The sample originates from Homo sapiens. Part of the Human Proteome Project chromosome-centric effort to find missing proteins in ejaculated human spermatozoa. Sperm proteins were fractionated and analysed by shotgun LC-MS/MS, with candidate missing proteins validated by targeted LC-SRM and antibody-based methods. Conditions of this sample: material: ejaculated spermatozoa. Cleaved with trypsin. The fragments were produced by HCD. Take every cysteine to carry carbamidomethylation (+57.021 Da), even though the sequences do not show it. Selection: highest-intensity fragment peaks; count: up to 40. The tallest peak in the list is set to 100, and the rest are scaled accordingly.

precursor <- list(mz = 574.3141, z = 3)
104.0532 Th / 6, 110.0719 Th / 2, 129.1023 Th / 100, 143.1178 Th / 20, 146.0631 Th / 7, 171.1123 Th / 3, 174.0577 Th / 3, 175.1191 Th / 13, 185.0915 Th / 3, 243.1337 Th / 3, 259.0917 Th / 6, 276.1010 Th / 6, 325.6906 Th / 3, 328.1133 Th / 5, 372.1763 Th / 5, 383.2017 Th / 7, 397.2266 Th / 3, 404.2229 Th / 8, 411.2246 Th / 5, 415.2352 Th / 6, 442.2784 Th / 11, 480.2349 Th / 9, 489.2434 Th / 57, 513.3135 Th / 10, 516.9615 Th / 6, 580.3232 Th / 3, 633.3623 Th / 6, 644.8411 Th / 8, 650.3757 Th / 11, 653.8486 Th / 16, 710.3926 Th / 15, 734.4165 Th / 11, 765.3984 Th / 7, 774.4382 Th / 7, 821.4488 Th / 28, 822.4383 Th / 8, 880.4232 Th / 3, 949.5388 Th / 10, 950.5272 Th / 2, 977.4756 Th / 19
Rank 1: [+42.0106]-MKIEEVKSTTKTQR
Confidence in the match: 0.99
Mods: acetylation on the N-terminus
Elemental formula: C72H129N21O25S
Precursor error: +0.9 ppm
Observed mass: 1719.920 Da
Fragment matches:
y7: 821.4488
y11²⁺: 653.8486
y12²⁺: 710.3926
y1: 175.1191
y6: 734.4165
y8: 949.5388
y11-H2O²⁺: 644.8411
y3: 404.2229
a1: 146.0631
y13²⁺: 774.4382
b13-NH3²⁺: 765.3984
b3: 415.2352
y5: 633.3623
imm M: 104.0532
int IEE: 372.1763
y7²⁺: 411.2246
y10-H2O²⁺: 580.3232
b3-H2O: 397.2266
b1: 174.0577